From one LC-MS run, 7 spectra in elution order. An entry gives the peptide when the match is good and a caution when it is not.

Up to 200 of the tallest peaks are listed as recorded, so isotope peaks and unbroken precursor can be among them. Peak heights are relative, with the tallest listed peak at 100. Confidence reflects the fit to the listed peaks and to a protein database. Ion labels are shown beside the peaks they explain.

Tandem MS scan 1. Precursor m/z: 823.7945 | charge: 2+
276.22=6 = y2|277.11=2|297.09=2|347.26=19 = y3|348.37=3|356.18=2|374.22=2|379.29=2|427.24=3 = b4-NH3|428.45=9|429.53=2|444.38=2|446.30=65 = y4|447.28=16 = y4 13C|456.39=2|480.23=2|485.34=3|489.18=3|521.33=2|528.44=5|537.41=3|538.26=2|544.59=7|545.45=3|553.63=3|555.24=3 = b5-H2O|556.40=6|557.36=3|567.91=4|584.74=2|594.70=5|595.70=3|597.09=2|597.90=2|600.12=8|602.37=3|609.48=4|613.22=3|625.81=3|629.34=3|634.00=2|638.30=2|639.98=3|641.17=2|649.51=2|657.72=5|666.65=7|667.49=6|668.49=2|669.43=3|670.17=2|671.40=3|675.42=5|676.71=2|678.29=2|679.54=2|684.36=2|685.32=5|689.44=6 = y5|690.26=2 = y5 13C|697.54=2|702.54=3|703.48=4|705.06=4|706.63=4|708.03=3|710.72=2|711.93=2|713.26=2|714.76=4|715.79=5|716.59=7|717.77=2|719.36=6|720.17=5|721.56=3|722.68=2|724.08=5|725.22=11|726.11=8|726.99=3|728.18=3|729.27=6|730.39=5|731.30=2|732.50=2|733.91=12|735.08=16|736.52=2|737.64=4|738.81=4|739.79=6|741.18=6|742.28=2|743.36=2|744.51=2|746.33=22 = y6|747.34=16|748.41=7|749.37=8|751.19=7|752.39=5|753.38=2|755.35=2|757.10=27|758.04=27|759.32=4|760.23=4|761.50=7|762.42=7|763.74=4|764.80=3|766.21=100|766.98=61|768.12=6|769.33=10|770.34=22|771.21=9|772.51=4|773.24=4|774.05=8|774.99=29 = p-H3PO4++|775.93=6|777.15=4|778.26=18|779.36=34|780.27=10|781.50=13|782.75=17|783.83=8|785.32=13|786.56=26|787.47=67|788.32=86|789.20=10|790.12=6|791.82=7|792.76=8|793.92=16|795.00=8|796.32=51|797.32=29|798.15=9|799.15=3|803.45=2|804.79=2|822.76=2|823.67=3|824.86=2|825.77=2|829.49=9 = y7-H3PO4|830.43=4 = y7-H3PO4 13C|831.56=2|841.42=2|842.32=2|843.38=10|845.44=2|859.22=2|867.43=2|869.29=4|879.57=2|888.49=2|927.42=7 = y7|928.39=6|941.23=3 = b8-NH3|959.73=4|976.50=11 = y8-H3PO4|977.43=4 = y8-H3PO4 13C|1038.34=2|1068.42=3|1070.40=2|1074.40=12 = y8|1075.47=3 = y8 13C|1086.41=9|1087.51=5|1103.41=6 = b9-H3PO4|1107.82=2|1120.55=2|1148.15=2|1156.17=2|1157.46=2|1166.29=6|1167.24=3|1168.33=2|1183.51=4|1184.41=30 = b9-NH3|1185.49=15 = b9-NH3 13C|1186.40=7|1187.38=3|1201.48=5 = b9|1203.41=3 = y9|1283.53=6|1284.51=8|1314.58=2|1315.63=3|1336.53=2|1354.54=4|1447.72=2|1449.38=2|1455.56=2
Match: QADEEM(ox)T(ph)GY(ph)VATR (99%)

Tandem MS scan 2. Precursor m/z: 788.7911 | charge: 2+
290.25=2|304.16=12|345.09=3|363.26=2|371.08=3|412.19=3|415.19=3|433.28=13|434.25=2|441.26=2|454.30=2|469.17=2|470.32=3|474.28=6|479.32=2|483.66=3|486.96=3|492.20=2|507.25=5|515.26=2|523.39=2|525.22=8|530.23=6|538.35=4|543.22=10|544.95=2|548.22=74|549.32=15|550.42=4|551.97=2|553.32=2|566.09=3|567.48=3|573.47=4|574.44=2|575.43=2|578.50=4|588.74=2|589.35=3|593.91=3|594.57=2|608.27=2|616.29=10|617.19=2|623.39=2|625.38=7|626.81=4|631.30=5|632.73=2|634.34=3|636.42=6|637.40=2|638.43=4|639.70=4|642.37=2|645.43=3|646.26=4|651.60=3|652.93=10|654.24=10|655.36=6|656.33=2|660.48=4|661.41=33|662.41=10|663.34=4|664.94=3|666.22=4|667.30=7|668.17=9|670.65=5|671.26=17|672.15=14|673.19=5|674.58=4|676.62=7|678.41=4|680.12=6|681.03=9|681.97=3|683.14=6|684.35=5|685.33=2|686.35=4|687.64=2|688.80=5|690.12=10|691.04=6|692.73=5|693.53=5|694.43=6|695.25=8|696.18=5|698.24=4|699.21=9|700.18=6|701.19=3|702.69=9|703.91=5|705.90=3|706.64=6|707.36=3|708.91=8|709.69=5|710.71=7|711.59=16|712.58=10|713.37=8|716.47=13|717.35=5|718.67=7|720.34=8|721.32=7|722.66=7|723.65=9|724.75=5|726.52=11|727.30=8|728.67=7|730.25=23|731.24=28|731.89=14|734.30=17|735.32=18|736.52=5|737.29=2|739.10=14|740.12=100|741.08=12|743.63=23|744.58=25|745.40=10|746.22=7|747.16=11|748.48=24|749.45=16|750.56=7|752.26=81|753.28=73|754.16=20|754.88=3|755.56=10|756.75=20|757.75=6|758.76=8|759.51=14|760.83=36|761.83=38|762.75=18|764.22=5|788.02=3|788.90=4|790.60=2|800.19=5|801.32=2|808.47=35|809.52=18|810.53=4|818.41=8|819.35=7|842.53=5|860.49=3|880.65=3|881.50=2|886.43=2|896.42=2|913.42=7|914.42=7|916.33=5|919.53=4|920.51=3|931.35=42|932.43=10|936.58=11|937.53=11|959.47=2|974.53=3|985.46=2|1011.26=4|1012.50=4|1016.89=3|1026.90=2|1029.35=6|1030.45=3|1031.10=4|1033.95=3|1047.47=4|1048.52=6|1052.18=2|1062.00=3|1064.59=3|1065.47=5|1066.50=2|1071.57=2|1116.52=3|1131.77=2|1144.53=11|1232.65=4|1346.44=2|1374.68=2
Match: not identified

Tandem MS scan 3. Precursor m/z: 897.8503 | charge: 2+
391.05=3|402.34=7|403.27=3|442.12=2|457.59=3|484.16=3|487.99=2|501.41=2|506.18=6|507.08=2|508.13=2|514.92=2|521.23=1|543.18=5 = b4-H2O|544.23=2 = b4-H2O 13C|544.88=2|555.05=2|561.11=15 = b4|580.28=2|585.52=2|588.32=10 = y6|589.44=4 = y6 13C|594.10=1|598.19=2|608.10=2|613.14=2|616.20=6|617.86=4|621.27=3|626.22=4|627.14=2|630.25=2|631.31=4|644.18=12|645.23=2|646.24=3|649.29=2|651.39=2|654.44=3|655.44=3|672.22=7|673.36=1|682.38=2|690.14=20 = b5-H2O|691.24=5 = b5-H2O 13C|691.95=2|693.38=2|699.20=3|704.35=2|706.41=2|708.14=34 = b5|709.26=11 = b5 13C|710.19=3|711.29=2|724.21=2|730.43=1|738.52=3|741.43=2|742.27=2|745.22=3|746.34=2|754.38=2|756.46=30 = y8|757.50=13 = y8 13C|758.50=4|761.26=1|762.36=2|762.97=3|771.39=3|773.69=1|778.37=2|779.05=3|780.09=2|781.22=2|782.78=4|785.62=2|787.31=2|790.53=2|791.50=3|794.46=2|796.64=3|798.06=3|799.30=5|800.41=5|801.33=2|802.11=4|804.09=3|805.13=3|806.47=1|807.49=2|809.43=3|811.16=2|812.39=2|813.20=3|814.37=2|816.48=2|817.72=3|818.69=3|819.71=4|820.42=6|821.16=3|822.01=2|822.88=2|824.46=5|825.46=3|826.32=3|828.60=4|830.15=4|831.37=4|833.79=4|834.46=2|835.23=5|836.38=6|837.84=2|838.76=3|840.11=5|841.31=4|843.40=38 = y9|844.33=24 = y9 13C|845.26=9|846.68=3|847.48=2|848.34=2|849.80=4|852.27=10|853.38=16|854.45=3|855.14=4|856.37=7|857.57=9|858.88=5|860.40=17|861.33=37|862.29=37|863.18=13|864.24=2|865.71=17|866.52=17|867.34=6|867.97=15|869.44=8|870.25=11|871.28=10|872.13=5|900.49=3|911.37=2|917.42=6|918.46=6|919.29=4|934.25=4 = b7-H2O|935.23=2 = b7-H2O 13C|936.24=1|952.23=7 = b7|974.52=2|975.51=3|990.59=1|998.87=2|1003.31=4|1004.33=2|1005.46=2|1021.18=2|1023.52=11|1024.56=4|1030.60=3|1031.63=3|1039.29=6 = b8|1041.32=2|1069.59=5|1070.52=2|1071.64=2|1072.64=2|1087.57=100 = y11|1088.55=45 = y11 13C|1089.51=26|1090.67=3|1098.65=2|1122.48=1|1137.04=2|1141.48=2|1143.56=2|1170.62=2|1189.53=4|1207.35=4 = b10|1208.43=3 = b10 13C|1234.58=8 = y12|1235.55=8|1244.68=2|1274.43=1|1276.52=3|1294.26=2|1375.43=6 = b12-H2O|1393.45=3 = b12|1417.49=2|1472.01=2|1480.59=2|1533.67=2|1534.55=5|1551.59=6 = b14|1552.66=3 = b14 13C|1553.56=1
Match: SDDY(ph)M(ox)PM(ox)SPASVSAPK (99%)

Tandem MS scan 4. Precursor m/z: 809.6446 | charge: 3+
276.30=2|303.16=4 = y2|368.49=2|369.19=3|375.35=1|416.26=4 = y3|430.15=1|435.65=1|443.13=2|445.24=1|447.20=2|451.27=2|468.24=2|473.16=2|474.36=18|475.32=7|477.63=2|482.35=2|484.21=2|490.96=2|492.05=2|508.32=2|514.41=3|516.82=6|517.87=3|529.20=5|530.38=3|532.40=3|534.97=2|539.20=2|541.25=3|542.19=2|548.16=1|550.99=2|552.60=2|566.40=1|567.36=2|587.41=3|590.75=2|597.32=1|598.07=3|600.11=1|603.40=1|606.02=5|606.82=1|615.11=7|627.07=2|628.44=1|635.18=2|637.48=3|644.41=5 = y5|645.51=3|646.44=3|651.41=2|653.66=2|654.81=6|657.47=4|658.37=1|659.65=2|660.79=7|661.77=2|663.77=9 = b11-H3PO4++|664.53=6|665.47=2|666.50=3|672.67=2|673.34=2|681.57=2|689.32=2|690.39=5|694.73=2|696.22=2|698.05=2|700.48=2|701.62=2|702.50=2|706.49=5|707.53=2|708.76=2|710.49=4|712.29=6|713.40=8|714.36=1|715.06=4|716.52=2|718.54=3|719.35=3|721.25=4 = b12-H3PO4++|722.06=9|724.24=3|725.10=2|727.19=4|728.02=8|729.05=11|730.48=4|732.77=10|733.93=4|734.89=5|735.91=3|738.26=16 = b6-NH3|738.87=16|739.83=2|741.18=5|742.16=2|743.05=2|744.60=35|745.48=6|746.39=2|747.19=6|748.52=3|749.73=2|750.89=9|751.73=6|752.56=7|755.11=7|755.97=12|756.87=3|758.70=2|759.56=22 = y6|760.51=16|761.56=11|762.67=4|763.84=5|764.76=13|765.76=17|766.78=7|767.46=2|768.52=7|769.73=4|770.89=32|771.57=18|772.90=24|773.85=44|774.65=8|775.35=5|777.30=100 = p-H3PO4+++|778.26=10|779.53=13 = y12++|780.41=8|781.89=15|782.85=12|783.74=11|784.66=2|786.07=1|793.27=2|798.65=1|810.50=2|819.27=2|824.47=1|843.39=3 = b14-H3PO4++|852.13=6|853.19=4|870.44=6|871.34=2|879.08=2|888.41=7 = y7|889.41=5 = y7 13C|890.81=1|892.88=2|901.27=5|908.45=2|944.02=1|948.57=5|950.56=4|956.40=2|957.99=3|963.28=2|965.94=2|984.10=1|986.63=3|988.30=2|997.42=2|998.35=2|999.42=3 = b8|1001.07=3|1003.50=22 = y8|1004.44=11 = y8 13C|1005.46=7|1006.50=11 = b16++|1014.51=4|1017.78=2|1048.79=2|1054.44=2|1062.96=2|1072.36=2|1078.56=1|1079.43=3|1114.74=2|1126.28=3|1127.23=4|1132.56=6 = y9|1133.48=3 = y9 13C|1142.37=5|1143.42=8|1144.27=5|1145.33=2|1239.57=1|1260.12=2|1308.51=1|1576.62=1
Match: RKTS(ph)SDDES(ph)EEDEDDLLQR (30%); or RKTSS(ph)DDES(ph)EEDEDDLLQR (25%); or RKT(ph)SSDDES(ph)EEDEDDLLQR (10%); or RKTS(ph)S(ph)DDESEEDEDDLLQR (10%)
Same sequence; the site is what is uncertain.

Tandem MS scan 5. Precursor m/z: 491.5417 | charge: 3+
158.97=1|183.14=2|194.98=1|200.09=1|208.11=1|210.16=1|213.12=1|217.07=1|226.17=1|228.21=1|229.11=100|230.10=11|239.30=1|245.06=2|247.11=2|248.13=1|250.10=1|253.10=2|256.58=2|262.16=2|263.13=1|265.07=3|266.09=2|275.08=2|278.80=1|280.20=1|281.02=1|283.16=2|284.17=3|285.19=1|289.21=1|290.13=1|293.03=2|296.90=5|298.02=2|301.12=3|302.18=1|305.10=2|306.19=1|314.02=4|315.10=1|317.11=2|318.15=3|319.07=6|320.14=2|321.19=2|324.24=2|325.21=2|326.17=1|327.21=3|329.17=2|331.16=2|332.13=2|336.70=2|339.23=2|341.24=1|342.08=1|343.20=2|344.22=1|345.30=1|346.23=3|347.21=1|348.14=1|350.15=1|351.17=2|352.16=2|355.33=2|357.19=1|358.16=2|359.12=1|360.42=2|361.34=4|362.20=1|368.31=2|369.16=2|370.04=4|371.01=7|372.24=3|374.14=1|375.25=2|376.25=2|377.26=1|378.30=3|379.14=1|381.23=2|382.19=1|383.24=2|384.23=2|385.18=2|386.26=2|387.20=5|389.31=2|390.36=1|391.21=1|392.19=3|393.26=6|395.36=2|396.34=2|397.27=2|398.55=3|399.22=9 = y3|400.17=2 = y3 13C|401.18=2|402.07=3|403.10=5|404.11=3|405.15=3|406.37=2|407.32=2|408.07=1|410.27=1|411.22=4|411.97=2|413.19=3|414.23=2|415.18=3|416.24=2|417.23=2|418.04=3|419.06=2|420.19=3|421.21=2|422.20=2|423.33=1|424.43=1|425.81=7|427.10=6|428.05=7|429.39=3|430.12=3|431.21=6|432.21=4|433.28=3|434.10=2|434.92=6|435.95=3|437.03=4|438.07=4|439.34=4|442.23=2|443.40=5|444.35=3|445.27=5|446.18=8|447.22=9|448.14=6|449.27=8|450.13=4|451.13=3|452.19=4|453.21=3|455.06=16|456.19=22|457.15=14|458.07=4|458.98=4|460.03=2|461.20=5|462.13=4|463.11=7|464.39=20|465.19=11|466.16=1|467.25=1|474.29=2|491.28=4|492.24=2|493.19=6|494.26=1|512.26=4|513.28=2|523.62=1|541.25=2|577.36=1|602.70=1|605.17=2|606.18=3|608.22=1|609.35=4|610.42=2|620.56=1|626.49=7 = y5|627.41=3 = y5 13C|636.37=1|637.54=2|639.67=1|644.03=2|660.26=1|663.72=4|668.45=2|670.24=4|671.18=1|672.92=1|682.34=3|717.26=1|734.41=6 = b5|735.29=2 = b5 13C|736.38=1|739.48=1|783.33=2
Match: M(ox)DY(ph)VEINIDHK (90%)

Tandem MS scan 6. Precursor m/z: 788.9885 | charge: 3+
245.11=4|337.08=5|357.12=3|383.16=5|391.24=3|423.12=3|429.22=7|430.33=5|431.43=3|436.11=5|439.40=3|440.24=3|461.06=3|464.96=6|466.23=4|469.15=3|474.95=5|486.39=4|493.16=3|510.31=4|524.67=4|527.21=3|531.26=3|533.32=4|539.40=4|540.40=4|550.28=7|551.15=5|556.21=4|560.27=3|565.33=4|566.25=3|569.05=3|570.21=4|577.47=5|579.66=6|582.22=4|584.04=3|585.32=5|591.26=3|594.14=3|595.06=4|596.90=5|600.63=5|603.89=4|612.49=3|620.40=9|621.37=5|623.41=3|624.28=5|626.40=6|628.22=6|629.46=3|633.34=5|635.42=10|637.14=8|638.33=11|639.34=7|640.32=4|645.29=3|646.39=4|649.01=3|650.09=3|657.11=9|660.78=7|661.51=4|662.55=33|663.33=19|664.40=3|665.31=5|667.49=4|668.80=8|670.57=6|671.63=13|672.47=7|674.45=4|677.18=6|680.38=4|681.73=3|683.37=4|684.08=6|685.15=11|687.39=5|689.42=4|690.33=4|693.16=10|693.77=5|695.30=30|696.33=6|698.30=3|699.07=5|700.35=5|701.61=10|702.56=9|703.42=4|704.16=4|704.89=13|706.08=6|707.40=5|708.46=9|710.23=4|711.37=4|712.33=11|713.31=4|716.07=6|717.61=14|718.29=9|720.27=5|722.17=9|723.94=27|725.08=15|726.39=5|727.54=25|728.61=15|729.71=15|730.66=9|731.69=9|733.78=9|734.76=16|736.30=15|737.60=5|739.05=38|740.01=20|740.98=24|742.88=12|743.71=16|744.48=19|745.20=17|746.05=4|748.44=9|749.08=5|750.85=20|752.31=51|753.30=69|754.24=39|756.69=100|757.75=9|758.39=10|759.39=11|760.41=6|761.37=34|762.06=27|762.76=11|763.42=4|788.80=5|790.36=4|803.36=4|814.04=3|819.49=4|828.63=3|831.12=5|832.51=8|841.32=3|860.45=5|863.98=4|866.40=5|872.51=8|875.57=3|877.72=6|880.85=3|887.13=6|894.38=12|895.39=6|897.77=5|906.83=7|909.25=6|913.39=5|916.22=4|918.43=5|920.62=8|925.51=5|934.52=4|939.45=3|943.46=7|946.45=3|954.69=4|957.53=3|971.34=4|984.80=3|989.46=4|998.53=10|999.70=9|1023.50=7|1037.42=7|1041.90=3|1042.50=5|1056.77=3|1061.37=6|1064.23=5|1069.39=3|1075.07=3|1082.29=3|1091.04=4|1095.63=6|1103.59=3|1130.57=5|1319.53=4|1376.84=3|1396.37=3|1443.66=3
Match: unidentified

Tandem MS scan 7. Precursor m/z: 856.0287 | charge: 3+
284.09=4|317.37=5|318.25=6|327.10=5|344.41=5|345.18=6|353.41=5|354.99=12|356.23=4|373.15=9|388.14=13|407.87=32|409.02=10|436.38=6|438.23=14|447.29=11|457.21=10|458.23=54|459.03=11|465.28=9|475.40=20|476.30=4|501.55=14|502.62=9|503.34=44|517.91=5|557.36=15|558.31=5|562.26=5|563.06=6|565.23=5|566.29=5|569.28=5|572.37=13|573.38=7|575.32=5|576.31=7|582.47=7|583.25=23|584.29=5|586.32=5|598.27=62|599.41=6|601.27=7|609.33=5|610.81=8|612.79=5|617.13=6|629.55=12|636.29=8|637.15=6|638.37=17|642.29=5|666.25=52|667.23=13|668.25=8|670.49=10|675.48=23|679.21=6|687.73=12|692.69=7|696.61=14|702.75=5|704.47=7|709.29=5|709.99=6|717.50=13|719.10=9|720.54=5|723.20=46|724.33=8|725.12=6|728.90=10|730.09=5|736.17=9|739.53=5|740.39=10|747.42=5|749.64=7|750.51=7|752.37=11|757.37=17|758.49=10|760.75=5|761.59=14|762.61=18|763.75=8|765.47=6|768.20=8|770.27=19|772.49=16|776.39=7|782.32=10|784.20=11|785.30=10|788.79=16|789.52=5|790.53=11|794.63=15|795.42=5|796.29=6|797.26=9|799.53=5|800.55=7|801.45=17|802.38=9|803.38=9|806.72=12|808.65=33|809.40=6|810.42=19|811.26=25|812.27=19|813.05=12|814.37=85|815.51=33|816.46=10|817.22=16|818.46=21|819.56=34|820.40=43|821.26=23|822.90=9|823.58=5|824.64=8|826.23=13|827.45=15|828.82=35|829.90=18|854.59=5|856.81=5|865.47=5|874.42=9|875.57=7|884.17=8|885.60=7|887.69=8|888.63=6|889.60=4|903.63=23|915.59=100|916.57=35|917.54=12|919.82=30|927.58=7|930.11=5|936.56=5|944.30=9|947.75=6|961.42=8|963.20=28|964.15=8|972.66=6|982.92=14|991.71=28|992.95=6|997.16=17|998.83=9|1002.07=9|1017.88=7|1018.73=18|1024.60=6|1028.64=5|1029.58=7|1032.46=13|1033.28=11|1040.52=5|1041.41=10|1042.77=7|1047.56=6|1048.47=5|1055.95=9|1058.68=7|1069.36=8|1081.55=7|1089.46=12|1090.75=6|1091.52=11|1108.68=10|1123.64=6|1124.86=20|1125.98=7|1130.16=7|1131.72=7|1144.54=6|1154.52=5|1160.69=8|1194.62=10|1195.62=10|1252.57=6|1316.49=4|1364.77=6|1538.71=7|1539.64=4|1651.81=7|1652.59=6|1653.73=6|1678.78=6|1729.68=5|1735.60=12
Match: no confident match

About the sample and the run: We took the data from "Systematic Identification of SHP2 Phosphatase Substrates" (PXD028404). organism=Homo sapiens. The study identifies direct substrates of the tyrosine phosphatase SHP2 (PTPN11) by combining three phosphoproteomic experiments in SHP2-knockout HEK293 cells re-expressing wild-type or substrate-trapping (C459S/D425A) SHP2 after EGF stimulation. The experiments are pull-down of the trapping mutant complex, global phosphotyrosine profiling, and an in vitro dephosphorylation assay of vanadate-released trapped substrates. DOK1 pull-downs were used for validation. The sample: strain: HEK293 SHP2 knockout; material: cells; genotype: SHP2 C459S/D425A substrate-trapping mutant; treatment: EGF; extract: global, PT66 phosphotyrosine antibody and PolyMAC enrichment. Digestion was done with trypsin. The spectra come from LTQ Orbitrap Velos, and fragmentation was by CID. MS2 resolution: low (0.5 m/z tolerance).